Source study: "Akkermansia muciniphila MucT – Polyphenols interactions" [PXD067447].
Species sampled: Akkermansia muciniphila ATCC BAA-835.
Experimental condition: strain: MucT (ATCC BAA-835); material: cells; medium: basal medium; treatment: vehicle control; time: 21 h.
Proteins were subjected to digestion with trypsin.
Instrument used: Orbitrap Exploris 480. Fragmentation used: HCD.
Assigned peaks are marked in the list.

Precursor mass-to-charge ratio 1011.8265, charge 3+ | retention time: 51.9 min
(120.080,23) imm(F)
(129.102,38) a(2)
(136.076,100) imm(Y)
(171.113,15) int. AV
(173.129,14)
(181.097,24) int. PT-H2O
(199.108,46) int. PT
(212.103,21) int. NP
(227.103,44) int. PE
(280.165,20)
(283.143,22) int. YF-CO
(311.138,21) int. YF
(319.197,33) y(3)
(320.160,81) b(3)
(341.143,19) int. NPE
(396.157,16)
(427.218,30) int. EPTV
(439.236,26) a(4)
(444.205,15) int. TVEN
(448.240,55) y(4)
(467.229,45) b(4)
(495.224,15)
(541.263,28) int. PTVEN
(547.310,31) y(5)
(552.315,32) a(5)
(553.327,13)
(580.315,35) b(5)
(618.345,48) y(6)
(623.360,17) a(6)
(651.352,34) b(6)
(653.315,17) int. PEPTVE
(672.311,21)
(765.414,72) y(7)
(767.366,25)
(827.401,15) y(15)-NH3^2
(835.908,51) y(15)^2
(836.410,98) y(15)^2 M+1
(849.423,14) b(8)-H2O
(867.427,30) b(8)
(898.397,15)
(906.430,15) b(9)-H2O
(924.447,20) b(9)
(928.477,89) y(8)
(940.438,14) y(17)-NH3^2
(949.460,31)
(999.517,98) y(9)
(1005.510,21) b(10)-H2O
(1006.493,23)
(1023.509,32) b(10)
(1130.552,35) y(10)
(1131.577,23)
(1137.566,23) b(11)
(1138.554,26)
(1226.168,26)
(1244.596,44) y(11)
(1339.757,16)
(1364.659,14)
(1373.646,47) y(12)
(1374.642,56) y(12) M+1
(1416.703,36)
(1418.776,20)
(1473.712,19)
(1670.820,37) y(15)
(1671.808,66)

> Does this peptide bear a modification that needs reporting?
No, nothing to report.

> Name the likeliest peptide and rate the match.
  GVYFLADTGVNPEPTVENMAYFAVETAK (0.99)